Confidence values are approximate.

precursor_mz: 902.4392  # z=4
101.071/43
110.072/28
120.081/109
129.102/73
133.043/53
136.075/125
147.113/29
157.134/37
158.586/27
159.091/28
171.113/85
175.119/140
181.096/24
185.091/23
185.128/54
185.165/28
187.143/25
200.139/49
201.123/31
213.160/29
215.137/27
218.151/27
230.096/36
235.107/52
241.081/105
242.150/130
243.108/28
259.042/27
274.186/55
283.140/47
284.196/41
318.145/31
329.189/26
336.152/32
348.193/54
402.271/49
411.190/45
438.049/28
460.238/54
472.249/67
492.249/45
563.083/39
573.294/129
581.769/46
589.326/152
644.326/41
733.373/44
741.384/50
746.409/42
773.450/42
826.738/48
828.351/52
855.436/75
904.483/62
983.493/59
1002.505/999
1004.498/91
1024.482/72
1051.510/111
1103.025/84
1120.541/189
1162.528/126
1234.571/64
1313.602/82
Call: RLSDTPANQM[Oxidation]TPSIFAQATVDALC[Carbamidomethyl]PC[Carbamidomethyl]GVSVEVR
Estimated confidence: probable
Modifications: oxidation on M10, carbamidomethylation on C24 and carbamidomethylation on C26; Calculated mass: 3605.7276 Da; Error: +0.0 ppm; Cleavages seen: 10 of 32; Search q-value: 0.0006; Order not fixed by the main ion series: R1-D4, P6-A7, M10-L23, P25-V28, S29-E31
Matched peaks: 175.119 is y1, 274.186 is y2, 589.326 is y5, 1002.505 is y9, 1162.528 is y10, 581.769 is y10²⁺, 472.249 is b4, 573.294 is b5, 741.384 is b7, 855.436 is b8, 983.493 is b9, 492.249 is b9²⁺, 157.134 is internal-AL-CO, 185.091 is internal-PS, 185.128 is internal-AL, 201.123 is internal-LS, 243.108 is internal-NQ, 283.140 is internal-PAN, 348.193 is internal-SIF, 101.071 is imm(Q), 120.081 is imm(F), 133.043 is imm(C(cam))

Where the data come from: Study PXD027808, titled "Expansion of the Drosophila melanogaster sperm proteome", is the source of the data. Sampled organism(s): Drosophila melanogaster. Recorded for this sample: strain: w1118; material: sperm from seminal vesicles; time: 7 days old; medium: cornmeal medium. Digest: trypsin. The data come from Q Exactive.